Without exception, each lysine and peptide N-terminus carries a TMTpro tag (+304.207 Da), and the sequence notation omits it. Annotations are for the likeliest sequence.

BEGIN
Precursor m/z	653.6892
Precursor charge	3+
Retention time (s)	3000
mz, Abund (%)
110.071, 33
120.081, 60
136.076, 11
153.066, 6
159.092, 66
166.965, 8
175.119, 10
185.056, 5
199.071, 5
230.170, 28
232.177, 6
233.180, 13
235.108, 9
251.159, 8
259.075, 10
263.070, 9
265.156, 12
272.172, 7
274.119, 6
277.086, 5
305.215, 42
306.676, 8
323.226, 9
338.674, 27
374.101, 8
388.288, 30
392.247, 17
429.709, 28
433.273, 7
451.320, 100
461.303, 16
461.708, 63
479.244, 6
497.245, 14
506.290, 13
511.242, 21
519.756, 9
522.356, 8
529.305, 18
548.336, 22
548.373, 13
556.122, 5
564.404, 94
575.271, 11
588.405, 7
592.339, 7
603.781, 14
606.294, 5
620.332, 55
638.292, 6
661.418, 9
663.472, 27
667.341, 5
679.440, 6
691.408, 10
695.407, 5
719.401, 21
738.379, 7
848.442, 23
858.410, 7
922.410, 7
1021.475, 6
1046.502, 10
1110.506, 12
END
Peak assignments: 451.320 (y1 +K), 564.404 (y2 +L), 663.472 (y3 +V), 392.247 (b1 +S), 506.290 (b2 +N), 620.332 (b3 +N), 719.401 (b4 +V), 848.442 (b5 +E), 1110.506 (b7 +M(ox)D), 1046.502 (b7-CH4SO), 592.339 (a3), 691.408 (a4), 159.092 (imm. W), 305.215 (tag ion)
Suggested sequence: SNNVEM(ox)DWVLK 0.99
PTMs: oxidation on M6
Calculated mass: 1958.0428 Da
Precursor mass error: +1.5 ppm
Share of listed intensity explained: 43%
Bond coverage: 9 of 10
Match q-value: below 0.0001
Neutral mass: 1958.046 Da
Order not fixed by the main ion series: M6-D7

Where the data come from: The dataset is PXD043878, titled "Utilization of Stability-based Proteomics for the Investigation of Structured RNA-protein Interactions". The sample comes from Homo sapiens. Sample conditions: strain: LNCaP; material: nuclear lysate. Enzyme used for proteolysis: trypsin. The instrument in this experiment was Orbitrap Exploris 480; ions were fragmented by HCD.